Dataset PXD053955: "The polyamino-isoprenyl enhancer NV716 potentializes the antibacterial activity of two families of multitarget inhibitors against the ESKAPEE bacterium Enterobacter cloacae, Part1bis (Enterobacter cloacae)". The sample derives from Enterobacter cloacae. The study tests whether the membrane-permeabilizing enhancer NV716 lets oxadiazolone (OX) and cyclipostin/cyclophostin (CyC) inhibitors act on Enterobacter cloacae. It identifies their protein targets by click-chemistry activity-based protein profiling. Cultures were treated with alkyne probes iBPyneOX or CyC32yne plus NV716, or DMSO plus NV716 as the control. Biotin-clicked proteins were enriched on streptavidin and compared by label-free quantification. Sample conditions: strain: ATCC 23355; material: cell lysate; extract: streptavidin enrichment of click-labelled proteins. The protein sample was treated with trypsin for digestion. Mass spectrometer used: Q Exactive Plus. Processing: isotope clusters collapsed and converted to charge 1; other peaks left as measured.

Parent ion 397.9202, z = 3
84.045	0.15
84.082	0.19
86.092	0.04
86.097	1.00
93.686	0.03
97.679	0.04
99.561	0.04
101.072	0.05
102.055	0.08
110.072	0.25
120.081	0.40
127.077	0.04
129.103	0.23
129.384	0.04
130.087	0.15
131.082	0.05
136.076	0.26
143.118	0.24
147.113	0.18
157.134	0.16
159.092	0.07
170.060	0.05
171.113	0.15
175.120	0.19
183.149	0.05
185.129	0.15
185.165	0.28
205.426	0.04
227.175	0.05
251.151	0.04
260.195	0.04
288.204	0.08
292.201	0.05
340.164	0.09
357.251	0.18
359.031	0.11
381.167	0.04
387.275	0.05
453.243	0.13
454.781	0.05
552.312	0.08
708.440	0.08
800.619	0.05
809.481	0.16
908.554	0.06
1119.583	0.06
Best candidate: VALVTTHLPIK
Confidence: almost certain, 99%
PTMs: none
Error: +0.1 ppm
Matched intensity: 57%
Bonds covered: 7 of 10
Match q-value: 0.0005
Source protein: 4-hydroxythreonine-4-phosphate dehydrogenase (pdxA, A0A7H8UKI8)
Location: 160-170
Taxon: Enterobacter cloacae
Neutral mass: 1190.739 Da
Residues whose order the peaks leave open: V1-A2, T6-L8
Ion assignments: y1 = 147.113, y2 = 260.195, y3 = 357.251, y6 = 708.440, y7 = 809.481, y8 = 908.554, y8++ = 454.781, b2 = 171.113, y1-H2O = 129.103, y1-NH3 = 130.087, a2 = 143.118, int(AL-CO) = 157.134, int(AL) = 185.129, int(HL) = 251.151, int(TTHL) = 453.243, imm K-NH3 = 84.082, imm L/I = 86.097, imm H = 110.072